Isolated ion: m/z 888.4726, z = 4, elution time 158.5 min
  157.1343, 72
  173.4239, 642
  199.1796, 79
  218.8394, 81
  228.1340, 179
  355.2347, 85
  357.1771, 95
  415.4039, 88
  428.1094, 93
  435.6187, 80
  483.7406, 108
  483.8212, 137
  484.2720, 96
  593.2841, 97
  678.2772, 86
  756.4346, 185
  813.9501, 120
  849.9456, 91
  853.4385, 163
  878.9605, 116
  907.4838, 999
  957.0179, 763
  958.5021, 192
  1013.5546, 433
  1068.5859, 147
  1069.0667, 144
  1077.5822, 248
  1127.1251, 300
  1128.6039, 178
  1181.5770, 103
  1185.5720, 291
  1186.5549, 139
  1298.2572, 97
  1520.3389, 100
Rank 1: LLQEESELNEIVQLVGMDALSAPDRLKLEAAR
Match probability: 90%
Modified residues: none
Precursor mass error: -2.8 ppm
Intensity explained: 58%
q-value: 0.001
Observed mass: 3549.861 Da
Annotated peaks:
  157.1343, 72 ?
  173.4239, 642 ?
  199.1796, 79 a2
  218.8394, 81 ?
  228.1340, 179 internal-LN
  355.2347, 85 b3
  357.1771, 95 internal-ELN
  415.4039, 88 ?
  428.1094, 93 ?
  435.6187, 80 ?
  483.7406, 108 ?
  483.8212, 137 ?
  484.2720, 96 b4
  593.2841, 97 ?
  678.2772, 86 ?
  756.4346, 185 ?
  813.9501, 120 ?
  849.9456, 91 ?
  853.4385, 163 ?
  878.9605, 116 y16++
  907.4838, 999 y17++
  957.0179, 763 y18++
  958.5021, 192 ?
  1013.5546, 433 y19++
  1068.5859, 147 y20-H2O++
  1069.0667, 144 y20-NH3++
  1077.5822, 248 y20++
  1127.1251, 300 y21++
  1128.6039, 178 ?
  1181.5770, 103 ?
  1185.5720, 291 b10
  1186.5549, 139 ?
  1298.2572, 97 ?
  1520.3389, 100 ?

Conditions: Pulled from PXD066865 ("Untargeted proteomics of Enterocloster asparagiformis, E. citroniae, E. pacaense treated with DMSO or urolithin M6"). Digestion was done with trypsin. Instrument | Orbitrap Fusion.